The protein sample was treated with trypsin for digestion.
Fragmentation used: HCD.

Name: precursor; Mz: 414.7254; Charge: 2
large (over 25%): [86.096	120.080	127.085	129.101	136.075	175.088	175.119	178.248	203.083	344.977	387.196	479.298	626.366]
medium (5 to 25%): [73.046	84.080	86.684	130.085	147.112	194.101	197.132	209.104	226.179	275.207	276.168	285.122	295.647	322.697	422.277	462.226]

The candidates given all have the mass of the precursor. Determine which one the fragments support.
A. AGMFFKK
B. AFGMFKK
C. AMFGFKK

C fits best. Series b and y, matched ions: 3 for A, 3 for B and 6 for C.

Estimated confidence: 99%
Fragment annotation:
  84.08 imm. K-NH3
  120.08 imm. F
  129.10 y1-H2O
  130.09 y1-NH3
  147.11 y1
  175.09 a2
  203.08 b2
  275.21 y2
  422.28 y3
  479.30 y4
  626.37 y5